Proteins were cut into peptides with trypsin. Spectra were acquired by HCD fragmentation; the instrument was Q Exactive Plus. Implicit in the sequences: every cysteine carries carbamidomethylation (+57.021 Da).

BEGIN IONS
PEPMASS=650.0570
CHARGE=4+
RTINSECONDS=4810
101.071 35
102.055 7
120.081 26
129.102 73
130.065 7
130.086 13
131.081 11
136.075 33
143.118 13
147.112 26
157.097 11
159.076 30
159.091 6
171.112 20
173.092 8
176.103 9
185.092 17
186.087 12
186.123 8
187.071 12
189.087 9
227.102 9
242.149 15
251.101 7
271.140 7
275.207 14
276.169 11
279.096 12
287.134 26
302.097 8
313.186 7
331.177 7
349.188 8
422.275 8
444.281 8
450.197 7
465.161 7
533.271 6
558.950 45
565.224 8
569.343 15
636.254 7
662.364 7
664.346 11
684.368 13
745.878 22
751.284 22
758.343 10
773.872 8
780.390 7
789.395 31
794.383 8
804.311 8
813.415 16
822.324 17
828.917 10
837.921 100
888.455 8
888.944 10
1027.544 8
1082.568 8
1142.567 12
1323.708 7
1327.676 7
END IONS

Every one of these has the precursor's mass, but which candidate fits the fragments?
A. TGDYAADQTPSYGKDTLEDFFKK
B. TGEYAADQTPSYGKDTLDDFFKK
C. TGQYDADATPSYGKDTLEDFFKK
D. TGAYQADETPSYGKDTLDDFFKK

Which one? C, TGQYDADATPSYGKDTLEDFFKK.

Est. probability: 99%
Identified fragments: y14²⁺ = 837.921, y1-H2O = 129.102, y14³⁺ = 558.950, imm Q = 101.071, imm Y = 136.075, y13²⁺ = 789.395, b2 = 159.076, imm F = 120.081, b3 = 287.134, y1 = 147.112, y12²⁺ = 745.878, b7 = 751.284, b8 = 822.324, internal-PS = 185.092, y6 = 813.415, y4 = 569.343, y2 = 275.207, y1-NH3 = 130.086, y5 = 684.368, internal-GQ = 186.087, y9 = 1142.567, internal-DA = 187.071, internal-YD = 279.096, y11²⁺ = 664.346, a2 = 131.081, internal-PS-CO = 157.097, internal-FK = 276.169, y14-H2O²⁺ = 828.917, y8 = 1027.544, b5 = 565.224, internal-YGK = 349.188, internal-GK = 186.123, b8-H2O = 804.311, internal-AT = 173.092, internal-DAD = 302.097, y3 = 422.275, internal-SY = 251.101, b4 = 450.197, imm E = 102.055, y13-H2O²⁺ = 780.390, y11 = 1327.676, internal-YDAD = 465.161, internal-PSYGK = 533.271